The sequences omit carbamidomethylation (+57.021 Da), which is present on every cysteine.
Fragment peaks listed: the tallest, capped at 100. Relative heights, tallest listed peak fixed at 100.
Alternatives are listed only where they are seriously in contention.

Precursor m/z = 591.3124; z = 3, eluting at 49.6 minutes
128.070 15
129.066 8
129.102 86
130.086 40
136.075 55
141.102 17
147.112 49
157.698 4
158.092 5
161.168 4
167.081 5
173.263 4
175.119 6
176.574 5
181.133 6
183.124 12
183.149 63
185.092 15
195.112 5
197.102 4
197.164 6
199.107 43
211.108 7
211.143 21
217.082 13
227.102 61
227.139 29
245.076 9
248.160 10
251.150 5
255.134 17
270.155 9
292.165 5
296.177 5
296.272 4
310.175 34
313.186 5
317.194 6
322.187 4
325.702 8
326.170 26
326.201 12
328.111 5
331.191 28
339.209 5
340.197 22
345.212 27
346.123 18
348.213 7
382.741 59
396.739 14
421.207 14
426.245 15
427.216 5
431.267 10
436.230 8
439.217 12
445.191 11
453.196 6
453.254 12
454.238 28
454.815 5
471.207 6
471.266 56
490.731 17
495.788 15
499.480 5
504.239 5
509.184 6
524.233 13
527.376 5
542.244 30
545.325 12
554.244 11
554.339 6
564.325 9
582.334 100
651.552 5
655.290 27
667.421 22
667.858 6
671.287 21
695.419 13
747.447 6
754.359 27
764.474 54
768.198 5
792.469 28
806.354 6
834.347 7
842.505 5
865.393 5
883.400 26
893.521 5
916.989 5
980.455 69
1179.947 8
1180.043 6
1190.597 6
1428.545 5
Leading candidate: (+26)-RSPSKPLPEVTDEYK
Assignment confidence: probable
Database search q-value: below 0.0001 | Source protein: Lupus La protein (SSB, P05455) | Position in protein: 91-105 | Protein's organism: Homo sapiens | Order not fixed by the main ion series: P3-S4
Peak assignments: b5 (582.33), y1-H2O (129.10), y8 (980.46), Imm-Y (136.08), a7 (764.47), y1 (147.11), y1-NH3 (130.09), y2 (310.18), int PEVTD (542.24), b7 (792.47), b6-H2O^2 (331.19), b4 (454.24), y5 (655.29), y6 (754.36), int PEV (326.17), y7 (883.40), b6^2 (340.20), int PEVTDE (671.29), int TDE (346.12), y8^2 (490.73), a4 (426.25), y3-H2O (421.21), b7^2 (396.74), b1 (183.12), y3 (439.22), y4 (554.24), int EVTD (445.19), b2 (270.16), b5-H2O (564.33), b4-H2O (436.23), y3-H2O^2 (211.11), int TDEY (509.18), a5 (554.34), y10 (1190.60), int PSK (313.19), int PEVT (427.22), y2-H2O (292.17), y7-H2O (865.39), a3 (339.21), int TDE-H2O (328.11)

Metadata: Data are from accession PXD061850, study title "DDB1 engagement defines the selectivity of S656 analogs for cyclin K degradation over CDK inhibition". Origin (species): Homo sapiens. Cleaved with trypsin. Peptides were fragmented with HCD and the spectra were recorded on Q Exactive HF.